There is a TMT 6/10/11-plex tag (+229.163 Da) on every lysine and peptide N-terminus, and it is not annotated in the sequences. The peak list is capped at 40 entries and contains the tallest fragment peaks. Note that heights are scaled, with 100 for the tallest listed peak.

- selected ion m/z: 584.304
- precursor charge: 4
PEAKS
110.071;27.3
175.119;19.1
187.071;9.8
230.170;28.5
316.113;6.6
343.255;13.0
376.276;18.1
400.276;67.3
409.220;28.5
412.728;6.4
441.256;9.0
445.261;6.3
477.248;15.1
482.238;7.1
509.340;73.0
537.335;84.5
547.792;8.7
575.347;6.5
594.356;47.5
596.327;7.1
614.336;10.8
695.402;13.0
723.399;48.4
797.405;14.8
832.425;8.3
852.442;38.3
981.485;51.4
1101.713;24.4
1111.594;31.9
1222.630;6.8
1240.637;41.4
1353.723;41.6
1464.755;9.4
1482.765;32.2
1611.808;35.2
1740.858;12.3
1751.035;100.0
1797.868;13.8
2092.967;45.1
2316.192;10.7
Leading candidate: LGHGEEELETEKDFSR
Confidence: 0.99
Close rivals: none in contention
Molecular formula: C95[13C]8H162N24[15N]2O35
Explained intensity: 76%
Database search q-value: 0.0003
Organism: Canis lupus
Precursor neutral mass: 2333.187 Da
Peak labels: y1 = 175.119, y3 = 409.220, y5^2+ = 441.256, y7 = 1111.594, y8 = 1240.637, y9 = 1353.723, y10 = 1482.765, y11 = 1611.808, y12 = 1740.858, y13 = 1797.868, b1 = 343.255, b2 = 400.276, b3 = 537.335, b4 = 594.356, b5 = 723.399, b6 = 852.442, b7 = 981.485, b8^2+ = 547.792, y8-18 = 1222.630, y10-18 = 1464.755, y11-18^2+ = 797.405, b7-18^2+ = 482.238, a3 = 509.340, a5 = 695.402, int. GE = 187.071, int. GEE = 316.113, Imm-H = 110.071, intact tag = 230.170

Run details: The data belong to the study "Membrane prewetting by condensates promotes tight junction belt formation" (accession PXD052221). The origin of the sample is Canis lupus familiaris. Sample conditions: strain: MDCK-II. The digestion used trypsin. MS instrument: Orbitrap Fusion Lumos.